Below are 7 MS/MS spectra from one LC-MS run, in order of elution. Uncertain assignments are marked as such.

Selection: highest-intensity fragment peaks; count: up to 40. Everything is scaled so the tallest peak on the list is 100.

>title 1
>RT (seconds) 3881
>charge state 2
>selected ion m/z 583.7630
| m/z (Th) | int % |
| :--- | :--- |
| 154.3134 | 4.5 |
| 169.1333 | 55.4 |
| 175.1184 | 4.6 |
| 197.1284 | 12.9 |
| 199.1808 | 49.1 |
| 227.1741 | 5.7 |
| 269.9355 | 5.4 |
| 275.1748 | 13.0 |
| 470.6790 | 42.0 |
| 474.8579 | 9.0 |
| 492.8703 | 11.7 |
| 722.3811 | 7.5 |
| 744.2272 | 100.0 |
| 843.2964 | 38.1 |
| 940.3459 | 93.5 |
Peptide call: LIPVGGSEEED + a sodium ion in place of a proton (+21.982 Da) (site open) (confidence 0.40)
Matched peaks:
mz,ion
744.2272,y7
843.2964,y8
940.3459,y9
227.1741,b2
199.1808,a2
169.1333,int PV-CO
197.1284,int PV

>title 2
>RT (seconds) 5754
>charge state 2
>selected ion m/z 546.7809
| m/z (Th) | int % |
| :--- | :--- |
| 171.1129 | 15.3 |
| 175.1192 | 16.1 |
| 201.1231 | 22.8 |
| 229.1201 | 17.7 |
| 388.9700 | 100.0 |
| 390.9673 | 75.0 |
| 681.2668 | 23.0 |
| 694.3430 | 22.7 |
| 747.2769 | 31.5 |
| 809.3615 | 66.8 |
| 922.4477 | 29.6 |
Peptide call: GLIDDVPVDK, carrying a sodium ion in place of a proton (+21.982 Da) at an undetermined site (confidence 0.40)
Matched peaks:
mz,ion
694.3430,y6
809.3615,y7
922.4477,y8
171.1129,b2

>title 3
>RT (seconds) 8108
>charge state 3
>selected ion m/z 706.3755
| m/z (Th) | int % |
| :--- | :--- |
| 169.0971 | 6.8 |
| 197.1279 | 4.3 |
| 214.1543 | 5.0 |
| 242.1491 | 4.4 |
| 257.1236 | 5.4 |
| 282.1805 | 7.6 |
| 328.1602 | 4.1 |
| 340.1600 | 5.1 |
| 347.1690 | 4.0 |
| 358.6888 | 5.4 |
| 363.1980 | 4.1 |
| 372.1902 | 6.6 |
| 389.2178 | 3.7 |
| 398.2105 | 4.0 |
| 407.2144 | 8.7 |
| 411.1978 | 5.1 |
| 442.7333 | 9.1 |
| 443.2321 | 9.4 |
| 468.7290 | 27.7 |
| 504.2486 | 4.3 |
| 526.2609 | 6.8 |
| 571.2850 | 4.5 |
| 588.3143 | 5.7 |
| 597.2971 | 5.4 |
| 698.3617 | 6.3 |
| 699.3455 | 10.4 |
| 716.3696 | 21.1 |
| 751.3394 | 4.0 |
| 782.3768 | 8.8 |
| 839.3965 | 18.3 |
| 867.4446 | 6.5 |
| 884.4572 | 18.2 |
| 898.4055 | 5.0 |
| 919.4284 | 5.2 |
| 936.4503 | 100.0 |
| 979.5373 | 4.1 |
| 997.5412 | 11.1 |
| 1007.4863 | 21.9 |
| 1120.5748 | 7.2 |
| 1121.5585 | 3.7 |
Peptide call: unknown

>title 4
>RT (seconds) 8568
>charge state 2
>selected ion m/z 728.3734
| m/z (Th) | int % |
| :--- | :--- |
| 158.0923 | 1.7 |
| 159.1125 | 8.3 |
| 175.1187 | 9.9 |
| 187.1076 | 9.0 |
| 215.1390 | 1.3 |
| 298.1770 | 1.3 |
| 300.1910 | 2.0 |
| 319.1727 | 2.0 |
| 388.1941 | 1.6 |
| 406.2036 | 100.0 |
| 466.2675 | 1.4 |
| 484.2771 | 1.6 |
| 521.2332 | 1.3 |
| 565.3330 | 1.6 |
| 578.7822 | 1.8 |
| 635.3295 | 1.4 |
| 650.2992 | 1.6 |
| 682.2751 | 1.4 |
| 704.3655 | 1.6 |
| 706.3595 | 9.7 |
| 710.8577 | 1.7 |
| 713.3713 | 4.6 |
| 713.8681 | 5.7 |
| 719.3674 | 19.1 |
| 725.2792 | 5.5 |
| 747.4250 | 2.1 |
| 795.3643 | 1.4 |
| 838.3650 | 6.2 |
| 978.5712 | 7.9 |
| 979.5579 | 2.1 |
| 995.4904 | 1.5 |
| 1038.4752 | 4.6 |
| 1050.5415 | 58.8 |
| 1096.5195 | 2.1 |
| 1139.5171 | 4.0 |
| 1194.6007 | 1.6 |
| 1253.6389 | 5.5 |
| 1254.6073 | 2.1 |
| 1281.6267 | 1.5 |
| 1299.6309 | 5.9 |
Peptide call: SVITTVVGAADSASR with a sodium ion in place of a proton (+21.982 Da); the site is not settled (confidence 0.30)
Matched peaks:
mz,ion
175.1187,y1
578.7822,y12++
635.3295,y13++
187.1076,b2
300.1910,b3
1194.6007,b13
1281.6267,b14
158.0923,y1-NH3
682.2751,y7-NH3
838.3650,y9-NH3
1038.4752,y11-NH3
484.2771,b5-H2O
159.1125,a2
1253.6389,a14
719.3674,precursor-H2O++

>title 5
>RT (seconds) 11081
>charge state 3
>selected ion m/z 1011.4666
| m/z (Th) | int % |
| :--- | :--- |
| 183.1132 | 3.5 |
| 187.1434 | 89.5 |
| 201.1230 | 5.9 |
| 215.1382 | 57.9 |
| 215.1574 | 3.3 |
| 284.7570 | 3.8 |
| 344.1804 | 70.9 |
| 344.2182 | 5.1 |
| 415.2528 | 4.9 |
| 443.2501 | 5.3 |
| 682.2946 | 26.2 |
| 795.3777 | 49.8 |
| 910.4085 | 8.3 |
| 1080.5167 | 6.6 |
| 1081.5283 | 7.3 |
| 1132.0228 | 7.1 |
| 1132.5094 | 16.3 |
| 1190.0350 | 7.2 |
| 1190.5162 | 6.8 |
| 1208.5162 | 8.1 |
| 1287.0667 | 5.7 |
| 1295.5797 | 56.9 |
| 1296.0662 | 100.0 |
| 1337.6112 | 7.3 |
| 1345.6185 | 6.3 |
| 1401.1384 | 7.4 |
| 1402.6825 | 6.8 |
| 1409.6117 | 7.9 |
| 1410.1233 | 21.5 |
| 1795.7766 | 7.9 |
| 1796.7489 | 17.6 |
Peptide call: TIEVPDDQYILDAAEEQGIDLPYSC(cam)R plus a sodium ion in place of a proton (+21.982 Da), site not determined (confidence 0.40)
Matched peaks:
mz,ion
682.2946,y5
795.3777,y6
910.4085,y7
1080.5167,y9
1337.6112,y11
1132.0228,y19++
1295.5797,y22++
1409.6117,y24++
215.1382,b2
344.1804,b3
443.2501,b4
1402.6825,b12
1287.0667,y22-NH3++
1401.1384,y24-NH3++
187.1434,a2
415.2528,a4
1081.5283,y9 isotope
1410.1233,y24++ isotope

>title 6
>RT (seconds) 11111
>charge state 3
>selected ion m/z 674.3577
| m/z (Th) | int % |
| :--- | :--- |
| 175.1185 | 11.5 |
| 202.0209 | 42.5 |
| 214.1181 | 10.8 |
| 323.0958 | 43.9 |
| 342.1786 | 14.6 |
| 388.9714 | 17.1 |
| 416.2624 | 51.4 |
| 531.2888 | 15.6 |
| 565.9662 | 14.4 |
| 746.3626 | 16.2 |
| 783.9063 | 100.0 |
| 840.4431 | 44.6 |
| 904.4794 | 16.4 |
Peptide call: VNQIGSLTETLQAIDLAGR, carrying a sodium ion in place of a proton (+21.982 Da) at an undetermined site (confidence 0.40)
Matched peaks:
mz,ion
175.1185,y1
416.2624,y4
531.2888,y5
783.9063,y15++
840.4431,y16++
904.4794,y17++
214.1181,b2
342.1786,b3

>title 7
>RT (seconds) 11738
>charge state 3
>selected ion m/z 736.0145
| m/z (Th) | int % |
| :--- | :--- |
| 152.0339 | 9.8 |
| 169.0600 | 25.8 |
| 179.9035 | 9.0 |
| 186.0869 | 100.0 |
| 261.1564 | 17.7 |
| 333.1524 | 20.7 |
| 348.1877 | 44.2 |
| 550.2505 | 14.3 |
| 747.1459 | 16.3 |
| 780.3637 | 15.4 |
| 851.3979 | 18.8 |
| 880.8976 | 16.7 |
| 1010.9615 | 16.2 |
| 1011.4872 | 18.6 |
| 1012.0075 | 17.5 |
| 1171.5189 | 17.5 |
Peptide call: GQFISTSEIDALAAMVSDSNK with a sodium ion in place of a proton (+21.982 Da) (unlocalised) (confidence 0.40)
Matched peaks:
mz,ion
261.1564,y2
348.1877,y3
550.2505,y5
780.3637,y7
851.3979,y8
880.8976,y17++
1010.9615,y19++
186.0869,b2
333.1524,b3
1171.5189,b11
169.0600,b2-NH3

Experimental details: Proteins were subjected to digestion with trypsin. Run on Q Exactive.